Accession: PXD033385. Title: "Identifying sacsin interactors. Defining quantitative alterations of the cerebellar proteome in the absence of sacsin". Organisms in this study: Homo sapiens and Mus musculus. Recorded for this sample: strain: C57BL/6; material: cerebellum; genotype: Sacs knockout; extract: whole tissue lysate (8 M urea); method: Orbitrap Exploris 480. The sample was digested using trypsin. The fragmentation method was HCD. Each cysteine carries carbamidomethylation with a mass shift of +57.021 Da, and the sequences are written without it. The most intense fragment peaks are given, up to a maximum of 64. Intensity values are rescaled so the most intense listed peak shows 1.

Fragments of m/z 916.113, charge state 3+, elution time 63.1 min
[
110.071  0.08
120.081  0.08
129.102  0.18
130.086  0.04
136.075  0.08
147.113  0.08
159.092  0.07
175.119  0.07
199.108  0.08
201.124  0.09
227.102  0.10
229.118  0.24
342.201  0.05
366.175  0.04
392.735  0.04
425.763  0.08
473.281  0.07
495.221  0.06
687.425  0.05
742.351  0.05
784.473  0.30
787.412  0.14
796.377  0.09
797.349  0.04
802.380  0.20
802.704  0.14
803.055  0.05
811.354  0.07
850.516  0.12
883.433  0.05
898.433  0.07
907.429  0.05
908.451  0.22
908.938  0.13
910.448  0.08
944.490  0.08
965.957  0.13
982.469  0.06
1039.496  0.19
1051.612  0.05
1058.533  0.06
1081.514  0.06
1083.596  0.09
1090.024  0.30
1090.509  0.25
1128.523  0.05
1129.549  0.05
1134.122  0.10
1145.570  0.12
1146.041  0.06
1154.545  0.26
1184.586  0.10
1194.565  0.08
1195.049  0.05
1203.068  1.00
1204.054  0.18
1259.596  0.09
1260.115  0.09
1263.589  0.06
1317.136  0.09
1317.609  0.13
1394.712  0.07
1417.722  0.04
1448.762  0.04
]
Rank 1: IDLPETFDAREQWSNCPTIGQIR - almost certain
Mods: only the fixed ones
Formula: C119H184N34O39S
Monoisotopic mass: 2745.3181 Da
Explained intensity: 59%
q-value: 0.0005
From protein: Cathepsin B (Ctsb, P10605)
Protein's organism: Mus musculus
Stretches of unproven order: A9-W13, T18-I19, G20-I22
Labelled peaks: 1203.068 -> y20²⁺, 784.473 -> y7, 1090.024 -> y18²⁺, 1154.545 -> y19²⁺, 229.118 -> b2, 908.451 -> y15²⁺, 802.380 -> y20³⁺, 1039.496 -> y17²⁺, 965.957 -> y16²⁺, 1145.570 -> y10, 227.102 -> internal PE, 201.124 -> a2, 1317.136 -> y22²⁺, 1259.596 -> y21²⁺, 120.081 -> immonium F, 944.490 -> y8, 199.108 -> internal PT, 910.448 -> p-NH3³⁺, 1194.565 -> y20-NH3²⁺, 473.281 -> y4, 159.092 -> immonium W, 175.119 -> y1, 1081.514 -> y18-NH3²⁺, 1058.533 -> y9, 1146.041 -> y19-NH3²⁺, 1128.523 -> b19-H2O²⁺, 687.425 -> y6, 342.201 -> b3, 392.735 -> y7²⁺